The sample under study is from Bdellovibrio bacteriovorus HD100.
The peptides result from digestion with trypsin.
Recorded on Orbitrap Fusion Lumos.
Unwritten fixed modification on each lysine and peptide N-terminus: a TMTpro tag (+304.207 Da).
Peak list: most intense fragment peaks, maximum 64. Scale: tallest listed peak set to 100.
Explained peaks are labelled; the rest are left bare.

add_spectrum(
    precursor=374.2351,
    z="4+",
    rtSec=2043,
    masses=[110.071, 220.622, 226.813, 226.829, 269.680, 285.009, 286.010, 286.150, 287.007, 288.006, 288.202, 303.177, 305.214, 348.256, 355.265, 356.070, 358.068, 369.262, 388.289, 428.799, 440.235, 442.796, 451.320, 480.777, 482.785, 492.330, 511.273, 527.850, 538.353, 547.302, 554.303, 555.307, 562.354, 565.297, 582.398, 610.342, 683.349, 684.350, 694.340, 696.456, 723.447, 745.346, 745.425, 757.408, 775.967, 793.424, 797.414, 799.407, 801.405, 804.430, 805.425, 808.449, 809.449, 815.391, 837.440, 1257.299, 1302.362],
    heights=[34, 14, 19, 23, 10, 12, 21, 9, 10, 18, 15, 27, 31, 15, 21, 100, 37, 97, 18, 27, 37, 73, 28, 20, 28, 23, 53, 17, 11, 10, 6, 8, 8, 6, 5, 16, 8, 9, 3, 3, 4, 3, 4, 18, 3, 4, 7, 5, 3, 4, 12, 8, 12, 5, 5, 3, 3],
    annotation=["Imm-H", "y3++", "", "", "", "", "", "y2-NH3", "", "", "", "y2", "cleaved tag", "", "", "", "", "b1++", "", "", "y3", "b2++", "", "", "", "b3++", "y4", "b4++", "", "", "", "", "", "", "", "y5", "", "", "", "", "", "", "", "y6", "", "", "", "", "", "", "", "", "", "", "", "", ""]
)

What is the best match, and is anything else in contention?
KFVAHQR (very high, 99%)

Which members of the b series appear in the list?
b1, b2, b3 and b4.

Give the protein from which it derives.
Phospholipase D family protein (Bd1516, Q6MMV7), residues 223 to 229.

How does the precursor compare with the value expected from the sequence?
The error is -0.7 ppm relative to the theoretical m/z of 374.2354.